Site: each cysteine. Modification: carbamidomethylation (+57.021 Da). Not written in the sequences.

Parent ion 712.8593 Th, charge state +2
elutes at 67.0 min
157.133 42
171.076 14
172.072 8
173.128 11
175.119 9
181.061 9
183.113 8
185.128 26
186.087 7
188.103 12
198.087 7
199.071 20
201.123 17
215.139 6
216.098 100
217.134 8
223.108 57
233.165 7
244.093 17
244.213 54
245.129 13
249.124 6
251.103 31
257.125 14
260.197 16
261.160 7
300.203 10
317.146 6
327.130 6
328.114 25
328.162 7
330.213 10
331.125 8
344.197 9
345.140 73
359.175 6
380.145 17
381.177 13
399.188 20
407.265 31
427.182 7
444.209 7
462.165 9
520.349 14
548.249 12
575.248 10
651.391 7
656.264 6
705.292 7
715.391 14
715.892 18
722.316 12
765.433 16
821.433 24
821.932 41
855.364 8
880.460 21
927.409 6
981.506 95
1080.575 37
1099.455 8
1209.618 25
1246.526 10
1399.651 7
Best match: TNEVTDNMLFIK
Confidence: confident, 99%
Modifications: none
Calculated mass: 1423.7017 Da
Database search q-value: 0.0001
Annotation:
internal VT-CO 173.128
internal VT-H2O 183.113
a2 188.103
b2-H2O 198.087
b2-NH3 199.071
internal VT 201.123
b2 216.098
internal LF-CO 233.165
internal NE 244.093
y2 260.197
internal LF 261.160
a3 317.146
b3-H2O 327.130
b3-NH3 328.114
internal TDN 331.125
b3 345.140
internal NML 359.175
y3 407.265
b4-NH3 427.182
b4 444.209
internal TDNM 462.165
y4 520.349
y5 651.391
y6 765.433
y7 880.460
y8 981.506
y9 1080.575
y10 1209.618

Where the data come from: Organism of origin: Entamoeba histolytica HM-1:IMSS. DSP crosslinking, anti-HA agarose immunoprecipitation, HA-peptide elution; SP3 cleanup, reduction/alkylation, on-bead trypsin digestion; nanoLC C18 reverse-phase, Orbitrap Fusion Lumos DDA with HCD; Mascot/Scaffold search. Conditions of this sample: strain: HM-1:IMSS; material: trophozoites; genotype: empty vector (pEhEx-HA mock); treatment: DSP crosslinking; medium: BIS medium; extract: anti-HA co-immunoprecipitation eluate. Proteins were digested with trypsin. Instrument | Orbitrap Fusion Lumos.